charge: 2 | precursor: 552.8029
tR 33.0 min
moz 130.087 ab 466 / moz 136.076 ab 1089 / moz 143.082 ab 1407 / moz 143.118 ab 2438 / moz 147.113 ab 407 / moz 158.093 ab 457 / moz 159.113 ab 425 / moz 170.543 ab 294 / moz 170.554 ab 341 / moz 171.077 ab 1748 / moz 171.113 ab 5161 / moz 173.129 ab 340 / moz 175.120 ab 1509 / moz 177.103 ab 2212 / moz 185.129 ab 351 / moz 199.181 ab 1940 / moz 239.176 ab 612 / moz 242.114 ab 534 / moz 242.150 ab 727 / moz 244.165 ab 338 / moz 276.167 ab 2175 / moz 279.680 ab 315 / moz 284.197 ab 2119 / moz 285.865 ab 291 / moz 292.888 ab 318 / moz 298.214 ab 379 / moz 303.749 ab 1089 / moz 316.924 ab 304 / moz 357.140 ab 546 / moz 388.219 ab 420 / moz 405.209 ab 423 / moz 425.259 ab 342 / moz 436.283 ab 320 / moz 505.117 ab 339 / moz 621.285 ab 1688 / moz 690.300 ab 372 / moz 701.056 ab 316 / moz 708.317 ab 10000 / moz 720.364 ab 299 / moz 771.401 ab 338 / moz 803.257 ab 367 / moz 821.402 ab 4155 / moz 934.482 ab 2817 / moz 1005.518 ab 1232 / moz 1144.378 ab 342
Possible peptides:
1. VALISSEETR, probability 90%
Formula: C46H81N13O18 | Bond coverage: 8 of 9 | Order not fixed by the main ion series: S6-E7
Fragment assignments:
y6	708.317
b2	171.113
y7	821.402
y8	934.482
a2	143.118
y2	276.167
b3	284.197
y5	621.285
y1	175.120
y9	1005.518
y1-NH3	158.093
y3	405.209
ALI internal	298.214
y6-H2O	690.300
AL internal	185.129

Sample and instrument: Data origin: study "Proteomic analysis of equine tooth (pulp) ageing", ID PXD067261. The material is from Equus caballus. Label-free proteomics of horse cheek tooth dental pulp to characterise protein changes with ageing and dental disease. Teeth came from mature adult, old healthy and diseased (apical infection) horses, with old healthy teeth as age-matched controls for disease. The sample: material: dental pulp of cheek tooth; extract: guanidine hydrochloride extract. Digestion protease: trypsin. MS/MS acquired on Q Exactive HF.